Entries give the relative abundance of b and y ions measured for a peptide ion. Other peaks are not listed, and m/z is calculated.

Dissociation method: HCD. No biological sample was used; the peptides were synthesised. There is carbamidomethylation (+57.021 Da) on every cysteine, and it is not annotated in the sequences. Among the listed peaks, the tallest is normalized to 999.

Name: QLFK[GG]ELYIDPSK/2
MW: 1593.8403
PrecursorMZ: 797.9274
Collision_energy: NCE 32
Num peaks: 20
147.1128 110 y1
234.1448 140 y2
242.1499 90 b2
331.1976 999 y3
389.2183 50 b3
446.2245 270 y4
559.3086 120 y5
575.3188 20 b8^2
603.8219 50 y9^2
677.3561 80 y10^2
722.3719 240 y6
733.8981 20 y11^2
760.3988 20 b5
835.4560 190 y7
873.4828 10 b6
964.4986 290 y8
1036.5463 20 b7
1149.6302 10 b8
1206.6365 100 y9
1353.7048 120 y10

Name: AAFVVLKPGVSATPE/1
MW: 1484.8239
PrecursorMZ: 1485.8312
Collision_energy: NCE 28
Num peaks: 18
245.1132 20 y2
290.1499 190 b3
346.1609 30 y3
389.2183 839 b4
488.2867 999 b5
601.3708 609 b6
729.4658 80 b7
757.3727 839 y8
826.5186 100 b8
883.5400 40 b9
885.4677 310 y9
982.6084 190 b10
998.5517 170 y10
1069.6405 60 b11
1097.6201 60 y11
1140.6776 130 b12
1196.6885 30 y12
1241.7252 360 b13

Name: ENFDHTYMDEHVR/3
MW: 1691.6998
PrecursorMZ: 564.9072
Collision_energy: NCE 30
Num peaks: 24
175.1190 330 y1
206.1268 340 y3^2
244.0928 160 b2
270.6481 310 y4^2
274.1874 420 y2
328.1616 180 y5^2
391.1612 10 b3
393.6818 200 y6^2
411.2463 619 y3
475.2134 100 y7^2
525.7373 140 y8^2
540.2889 579 y4
594.2667 380 y9^2
651.7802 330 y10^2
655.3158 999 y5
725.3145 490 y11^2
744.2947 50 b6
782.3359 280 y12^2
786.3563 579 y6
907.3581 70 b7
949.4196 400 y7
1050.4673 320 y8
1153.4255 60 b9
1282.4681 20 b10

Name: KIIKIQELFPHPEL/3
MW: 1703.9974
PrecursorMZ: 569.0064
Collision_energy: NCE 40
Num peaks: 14
132.1019 621 y1
242.1863 351 b2
355.2704 297 b3
358.1973 999 y3
370.1923 27 y6^2
495.2562 162 y4
592.3090 405 y5
675.8745 54 y11^2
732.4165 54 y12^2
739.3774 162 y6
981.5040 54 y8
1109.5626 54 y9
1113.7030 54 b9
1222.6466 54 y10

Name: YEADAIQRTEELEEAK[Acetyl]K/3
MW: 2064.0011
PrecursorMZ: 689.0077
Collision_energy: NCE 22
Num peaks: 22
293.1132 250 b2
364.1503 40 b3
474.2327 10 b8^2
479.1772 20 b4
517.2980 30 y4
550.2144 20 b5
589.2778 40 b10^2
637.8329 50 y10^2
646.3406 50 y5
653.7991 60 b11^2
663.2985 20 b6
701.8622 130 y11^2
710.3412 80 b12^2
758.4043 100 y12^2
759.4247 30 y6
774.8625 20 b13^2
793.9229 130 y13^2
851.4363 200 y14^2
886.9549 999 y15^2
888.4673 40 y7
951.4762 120 y16^2
959.9551 20 b16^2

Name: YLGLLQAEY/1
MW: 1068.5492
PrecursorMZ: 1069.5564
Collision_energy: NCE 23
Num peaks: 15
182.0812 20 y1
277.1547 30 b2
311.1237 30 y2
334.1761 70 b3
382.1609 50 y3
447.2602 300 b4
510.2195 549 y4
560.3442 400 b5
623.3035 340 y5
688.4028 759 b6
736.3876 50 y6
759.4399 899 b7
793.4091 240 y7
888.4825 999 b8
906.4931 30 y8

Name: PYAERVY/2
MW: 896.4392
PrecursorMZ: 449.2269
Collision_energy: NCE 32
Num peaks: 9
182.0812 20 y1
261.1234 80 b2
309.1557 50 b5^2
332.1605 20 b3
437.2507 70 y3
566.2933 90 y4
617.3042 20 b5
637.3304 889 y5
800.3937 999 y6

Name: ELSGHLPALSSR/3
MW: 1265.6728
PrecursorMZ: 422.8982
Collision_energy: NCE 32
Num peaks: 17
175.0951 20 y3^2
175.1190 150 y1
231.6372 20 y4^2
243.1339 30 b2
262.1510 100 y2
315.6821 90 y6^2
319.1689 10 b6^2
349.1830 759 y3
387.1874 20 b4
440.7536 30 y8^2
462.2671 460 y4
469.2643 20 y9^2
512.7803 80 y10^2
524.2463 40 b5
533.3042 280 y5
630.3569 999 y6
743.4410 160 y7

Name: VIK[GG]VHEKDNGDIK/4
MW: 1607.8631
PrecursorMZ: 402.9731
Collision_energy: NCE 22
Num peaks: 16
147.1128 110 y1
213.1598 110 b2
260.1969 689 y2
385.5315 20 y10^3
395.2087 30 y7^2
450.5651 509 b11^3
455.2976 20 b3
459.7300 40 y8^2
466.2442 779 y11^3
503.9388 999 y12^3
528.2595 130 y9^2
546.2882 30 y5
577.7936 100 y10^2
661.3151 30 y6
675.3441 110 b11^2
698.8626 50 y11^2

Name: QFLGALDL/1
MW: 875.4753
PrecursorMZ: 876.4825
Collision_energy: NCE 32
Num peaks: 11
132.1019 58 y1
247.1288 250 y2
276.1343 807 b2
360.2129 115 y3
389.2183 999 b3
446.2398 211 b4
488.2715 58 y5
517.2769 346 b5
601.3555 154 y6
630.3610 96 b6
745.3879 173 b7

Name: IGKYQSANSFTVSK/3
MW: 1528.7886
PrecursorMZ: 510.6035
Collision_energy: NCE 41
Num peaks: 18
147.1128 250 y1
171.1128 100 b2
234.1448 999 y2
299.2078 60 b3
333.2133 390 y3
434.2609 589 y4
462.2711 100 b4
581.3293 230 y5
668.3614 380 y6
677.3617 110 b6
680.3488 30 y12^2
708.8595 90 y13^2
748.3988 60 b7
782.4043 310 y7
853.4414 100 y8
940.4734 170 y9
1068.5320 60 y10
1231.5953 60 y11